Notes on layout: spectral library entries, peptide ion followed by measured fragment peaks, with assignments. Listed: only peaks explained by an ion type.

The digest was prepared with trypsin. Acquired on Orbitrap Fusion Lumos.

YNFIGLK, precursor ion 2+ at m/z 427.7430
[120.0809] 10 [imm(F)]
[129.1024] 18 [y1-H2O]
[130.0865] 9 [y1-NH3]
[136.0759] 100 [imm(Y)]
[147.1130] 23 [y1]
[242.1870] 2 [y2-H2O]
[250.1192] 3 [a2]
[260.1975] 11 [y2]
[261.0877] 7 [b2-NH3]
[278.1143] 11 [b2]
[317.2191] 34 [y3]
[318.1822] 10 [internal FIG]
[375.2038] 4 [internal NFI]
[430.3031] 13 [y4]
[432.2246] 5 [internal NFIG]
[577.3714] 17 [y5]
[674.3869] 14 [y6-NH3]
[691.4140] 18 [y6]
Probability: 99%

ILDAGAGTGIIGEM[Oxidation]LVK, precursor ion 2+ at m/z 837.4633
[147.1127] 70 [y1]
[199.1804] 100 [a2]
[216.0982] 26 [internal GTG]
[227.1760] 51 [b2]
[244.0927] 80 [internal DAG]
[300.1549] 40 [internal LDA]
[315.1302] 55 [internal DAGA]
[329.1815] 24 [internal GTGI]
[342.2029] 84 [b3]
[628.3693] 50 [y6-CH4SO]
[692.3648] 81 [y6]
[741.4509] 46 [y7-CH4SO]
[805.4402] 75 [y7]
[911.5565] 30 [y9-CH4SO]
[975.5533] 66 [y9]
[1069.6180] 94 [y11-CH4SO]
[1133.6243] 76 [y11]
[1204.6497] 44 [y12]
[1261.6680] 52 [y13]
[1447.7454] 41 [y15]
Probability: 99%